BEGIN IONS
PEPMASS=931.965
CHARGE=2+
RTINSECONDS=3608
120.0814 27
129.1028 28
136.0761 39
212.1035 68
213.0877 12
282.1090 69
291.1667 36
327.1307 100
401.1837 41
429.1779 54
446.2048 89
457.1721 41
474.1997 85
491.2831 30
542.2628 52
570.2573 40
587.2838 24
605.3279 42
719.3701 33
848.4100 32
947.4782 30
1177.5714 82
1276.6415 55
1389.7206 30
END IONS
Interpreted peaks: 327.1307 b3; 446.2048 a4; 474.1997 b4; 1177.5714 y12; 212.1035 b2; 1276.6415 y13; 605.3279 y7; 291.1667 y3; 719.3701 y8; 848.4100 y9; 491.2831 y5; 1389.7206 y14; 947.4782 y10; 129.1028 y1-H2O; 120.0814 immonium F; 587.2838 b5; 213.0877 int PD
Peptide candidates:
1. [Carbamidomethyl]-GPDFLVTEVENGGSLGSK, low
Observed mass: 1861.915 Da

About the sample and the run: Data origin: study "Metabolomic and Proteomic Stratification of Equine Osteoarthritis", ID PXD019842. Sample: Equus caballus. Experimental condition: material: synovial fluid; extract: ProteoMiner depleted. Digestion enzyme: trypsin. Analysis was carried out on Q Exactive.